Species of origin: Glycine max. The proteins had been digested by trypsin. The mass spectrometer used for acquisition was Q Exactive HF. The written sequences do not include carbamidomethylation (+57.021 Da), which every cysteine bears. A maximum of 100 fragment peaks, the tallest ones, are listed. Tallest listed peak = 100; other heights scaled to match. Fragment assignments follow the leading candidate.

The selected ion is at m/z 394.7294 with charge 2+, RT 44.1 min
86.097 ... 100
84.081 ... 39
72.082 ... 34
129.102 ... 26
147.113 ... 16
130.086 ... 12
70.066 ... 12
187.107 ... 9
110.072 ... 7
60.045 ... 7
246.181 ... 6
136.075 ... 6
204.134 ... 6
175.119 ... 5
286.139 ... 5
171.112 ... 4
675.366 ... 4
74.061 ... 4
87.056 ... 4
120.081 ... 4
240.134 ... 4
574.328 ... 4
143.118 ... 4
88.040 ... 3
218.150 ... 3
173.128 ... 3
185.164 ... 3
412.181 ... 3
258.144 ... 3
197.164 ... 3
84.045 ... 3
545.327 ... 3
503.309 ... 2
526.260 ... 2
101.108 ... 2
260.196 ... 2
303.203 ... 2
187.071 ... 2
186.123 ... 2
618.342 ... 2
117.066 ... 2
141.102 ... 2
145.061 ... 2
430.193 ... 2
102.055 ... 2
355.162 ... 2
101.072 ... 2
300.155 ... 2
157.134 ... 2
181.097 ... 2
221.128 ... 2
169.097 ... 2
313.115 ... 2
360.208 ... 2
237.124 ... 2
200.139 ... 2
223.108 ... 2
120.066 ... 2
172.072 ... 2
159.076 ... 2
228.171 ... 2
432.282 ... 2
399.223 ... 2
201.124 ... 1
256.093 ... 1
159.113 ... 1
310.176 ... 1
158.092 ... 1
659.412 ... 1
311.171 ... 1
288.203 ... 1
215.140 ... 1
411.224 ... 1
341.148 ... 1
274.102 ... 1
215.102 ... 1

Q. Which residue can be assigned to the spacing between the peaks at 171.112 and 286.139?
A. The peaks are 115.027 apart, matching aspartate (D) with residue mass 115.027.

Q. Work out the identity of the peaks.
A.
m/z 147.113: y1+ +K
m/z 246.181: y2+ +V
m/z 432.282: y4+ +SV
m/z 618.342: y6+ +DA
m/z 675.366: y7+ +G
m/z 171.112: b2+ +LG
m/z 286.139: b3+ +D
m/z 129.102: y1-H2O+
m/z 130.086: y1-NH3+
m/z 228.171: y2-H2O+
m/z 143.118: a2+
m/z 258.144: a3+
m/z 159.076: internal AS
m/z 159.113: internal SV-CO
m/z 169.097: internal SV-H2O
m/z 187.071: internal DA
m/z 187.107: internal SV
m/z 256.093: internal DAS-H2O
m/z 274.102: internal DAS
m/z 60.045: S immonium
m/z 72.082: V immonium
m/z 84.081: K-NH3 immonium
m/z 86.097: L/I immonium
m/z 88.040: D immonium
m/z 101.108: K immonium

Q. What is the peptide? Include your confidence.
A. LGDASVVK
Assignment confidence: 99%

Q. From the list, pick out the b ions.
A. b2 and b3.

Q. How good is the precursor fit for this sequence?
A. Calc. m/z 394.7293, error +0.4 ppm.

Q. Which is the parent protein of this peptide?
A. Pyruvate kinase (LOC100801466, I1L964), residues 514 to 521 (shared; other genes: 1).

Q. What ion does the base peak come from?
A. Ion L/I immonium is the peak at m/z 86.097: the immonium ion of leucine or isoleucine.